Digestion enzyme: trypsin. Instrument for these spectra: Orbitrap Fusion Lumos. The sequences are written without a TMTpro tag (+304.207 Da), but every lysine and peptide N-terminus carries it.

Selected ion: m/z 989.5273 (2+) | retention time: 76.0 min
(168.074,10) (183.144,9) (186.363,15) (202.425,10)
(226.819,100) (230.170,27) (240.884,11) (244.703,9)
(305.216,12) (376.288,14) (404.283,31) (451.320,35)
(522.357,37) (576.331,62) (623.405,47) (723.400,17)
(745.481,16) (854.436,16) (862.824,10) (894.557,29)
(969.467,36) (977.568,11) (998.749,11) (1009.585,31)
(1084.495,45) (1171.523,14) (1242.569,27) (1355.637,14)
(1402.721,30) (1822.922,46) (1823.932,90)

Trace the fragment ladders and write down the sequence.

The precursor is at m/z 989.5273, its charge is 2+, and its neutral mass is 1977.040 Da.

Beginning at water plus a proton (19.018), read the y ions from the C-terminus:
y1 451.320: +432.302 = K(+304.21)
y2 522.357: +71.037 = A
y3 623.405: +101.048 = T
y 894.557: +271.152 = an unassigned stretch
y 1009.585: +115.028 = D
y 1402.721: +393.136 = an unassigned stretch
From the final y ion to the full peptide (MH+): 575.33 = possibly D + R, after taking off the terminal +304.21

The b-ion series, read from the N-terminus, with a start of 1.007 (one proton):
b1 404.283: +403.276 = V with the terminal +304.21
b3 576.331: +172.048 = possibly D + G
b4 723.400: +147.069 = F
b5 854.436: +131.036 = M
b6 969.467: +115.031 = D
b7 1084.495: +115.028 = D
b8 1171.523: +87.028 = S
b9 1242.569: +71.046 = A
b10 1355.637: +113.068 = L/I
From: last b ion; to: whole peptide (MH+ - H2O); difference: 604.40 = an unassigned stretch

These steps get as far as V(172.048 Da)FMDDSALTAK, leaving the gaps open. Read L as L or I.

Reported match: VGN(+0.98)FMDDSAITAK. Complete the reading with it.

172.048: GN(+0.98), 172.048 by calculation
Calculated mass 1977.037 Da; observed 1977.040 Da.

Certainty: 0.98
Labelled peaks: {"y1": 451.32, "y2": 522.36, "y3": 623.41, "y6": 894.56, "y7": 1009.59, "y10": 1402.72, "b1": 404.28, "b3": 576.33, "b4": 723.40, "b5": 854.44, "b6": 969.47, "b7": 1084.50, "b8": 1171.52, "b9": 1242.57, "b10": 1355.64, "a1": 376.29, "intact tag": 305.22}